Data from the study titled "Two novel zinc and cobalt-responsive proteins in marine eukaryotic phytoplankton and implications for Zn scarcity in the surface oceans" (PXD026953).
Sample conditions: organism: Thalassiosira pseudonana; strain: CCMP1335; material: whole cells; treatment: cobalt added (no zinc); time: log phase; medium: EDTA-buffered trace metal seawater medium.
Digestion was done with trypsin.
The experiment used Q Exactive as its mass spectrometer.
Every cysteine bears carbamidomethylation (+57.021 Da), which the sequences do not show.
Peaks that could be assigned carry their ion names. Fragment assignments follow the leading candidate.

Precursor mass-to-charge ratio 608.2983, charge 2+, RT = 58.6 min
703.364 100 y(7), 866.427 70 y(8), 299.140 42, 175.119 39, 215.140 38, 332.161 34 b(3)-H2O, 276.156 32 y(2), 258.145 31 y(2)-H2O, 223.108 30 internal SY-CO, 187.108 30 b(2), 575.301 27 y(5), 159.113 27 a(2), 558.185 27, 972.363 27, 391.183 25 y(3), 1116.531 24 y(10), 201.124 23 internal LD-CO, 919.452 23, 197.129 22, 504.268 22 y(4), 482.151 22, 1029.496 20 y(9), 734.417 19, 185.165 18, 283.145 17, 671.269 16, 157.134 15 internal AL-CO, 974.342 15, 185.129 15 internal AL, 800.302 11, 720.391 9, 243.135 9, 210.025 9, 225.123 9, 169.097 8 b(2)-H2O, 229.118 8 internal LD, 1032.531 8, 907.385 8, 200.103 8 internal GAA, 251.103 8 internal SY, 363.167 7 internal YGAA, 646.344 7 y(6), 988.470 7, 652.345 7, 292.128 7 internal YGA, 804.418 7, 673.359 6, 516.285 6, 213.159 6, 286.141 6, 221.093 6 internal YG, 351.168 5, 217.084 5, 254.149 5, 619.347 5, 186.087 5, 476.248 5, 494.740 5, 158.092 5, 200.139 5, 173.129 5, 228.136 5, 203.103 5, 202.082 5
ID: VSYYGAALDEK (very high)
Modifications: none; Formula: C55H82N12O19; Calculated mass: 1214.5819 Da; Mass error: +0.1 ppm; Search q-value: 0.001